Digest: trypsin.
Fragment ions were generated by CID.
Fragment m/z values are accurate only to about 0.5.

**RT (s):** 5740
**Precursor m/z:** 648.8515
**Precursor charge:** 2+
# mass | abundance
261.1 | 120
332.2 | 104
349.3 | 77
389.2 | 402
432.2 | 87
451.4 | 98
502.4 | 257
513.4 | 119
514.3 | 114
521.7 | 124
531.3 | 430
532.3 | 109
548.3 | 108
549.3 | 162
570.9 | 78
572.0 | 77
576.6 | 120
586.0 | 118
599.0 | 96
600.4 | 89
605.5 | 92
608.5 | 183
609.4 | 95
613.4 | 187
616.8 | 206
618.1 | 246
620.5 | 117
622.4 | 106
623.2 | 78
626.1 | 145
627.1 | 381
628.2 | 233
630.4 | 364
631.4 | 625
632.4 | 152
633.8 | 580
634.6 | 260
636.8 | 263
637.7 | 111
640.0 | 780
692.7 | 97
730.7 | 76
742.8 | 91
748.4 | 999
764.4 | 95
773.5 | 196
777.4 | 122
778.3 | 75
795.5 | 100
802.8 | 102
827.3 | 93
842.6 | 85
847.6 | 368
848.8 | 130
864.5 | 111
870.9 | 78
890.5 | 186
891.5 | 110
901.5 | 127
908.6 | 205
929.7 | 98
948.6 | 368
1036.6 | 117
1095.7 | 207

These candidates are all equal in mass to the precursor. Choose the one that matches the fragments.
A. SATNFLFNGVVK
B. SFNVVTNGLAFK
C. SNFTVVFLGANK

Final answer: C, SNFTVVFLGANK.

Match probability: 0.99
Identified fragments: 261.1 -> y(2); 332.2 -> y(3) or b(3)-17; 349.3 -> b(3); 389.2 -> y(4); 432.2 -> b(4)-18; 502.4 -> y(5); 531.3 -> b(5)-18; 548.3 -> y(10)^2; 549.3 -> b(5); 605.5 -> y(11)^2; 630.4 -> b(6)-18; 640.0 -> parent-18^2; 730.7 -> y(7)-18; 748.4 -> y(7); 777.4 -> b(7)-18; 795.5 -> b(7); 847.6 -> y(8); 848.8 -> y(8) 13C; 890.5 -> b(8)-18; 891.5 -> b(8)-18 13C; 908.6 -> b(8); 948.6 -> y(9); 1036.6 -> b(10); 1095.7 -> y(10)